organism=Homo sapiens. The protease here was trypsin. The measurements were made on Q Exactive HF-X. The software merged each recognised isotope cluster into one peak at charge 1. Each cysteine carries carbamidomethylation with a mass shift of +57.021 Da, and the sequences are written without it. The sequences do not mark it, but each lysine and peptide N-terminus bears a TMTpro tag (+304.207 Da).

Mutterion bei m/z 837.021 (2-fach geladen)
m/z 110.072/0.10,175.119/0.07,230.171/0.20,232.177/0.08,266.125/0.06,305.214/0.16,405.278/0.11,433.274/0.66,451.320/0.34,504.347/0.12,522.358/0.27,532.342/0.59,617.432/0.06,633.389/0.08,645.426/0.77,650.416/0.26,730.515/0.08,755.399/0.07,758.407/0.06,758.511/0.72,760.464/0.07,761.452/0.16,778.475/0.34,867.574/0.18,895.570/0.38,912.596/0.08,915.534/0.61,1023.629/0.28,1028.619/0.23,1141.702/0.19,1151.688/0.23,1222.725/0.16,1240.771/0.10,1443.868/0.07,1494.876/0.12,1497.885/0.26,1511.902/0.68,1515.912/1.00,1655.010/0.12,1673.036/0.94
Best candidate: QVLLHQQAK
Assignment confidence: confident
Cleavages seen: 8 of 8 | From protein: Lactotransferrin (LTF, P02788) | Taxon: Homo sapiens
Annotation: 110.072 [H immonium]; 266.125 [int HQ]; 305.214 [cleaved tag]; 405.278 [a1]; 433.274 [b1]; 451.320 [y1]; 504.347 [a2]; 522.358 [y2]; 532.342 [b2]; 617.432 [a3]; 633.389 [y3-NH3]; 645.426 [b3]; 650.416 [y3]; 730.515 [a4]; 758.511 [b4]; 760.464 [y4-H2O]; 761.452 [y4-NH3]; 778.475 [y4]; 867.574 [a5]; 895.570 [b5]; 915.534 [y5]; 1023.629 [b6]; 1028.619 [y6]; 1141.702 [y7]; 1151.688 [b7]; 1222.725 [b8]; 1240.771 [y8]; 1673.036 [precursor]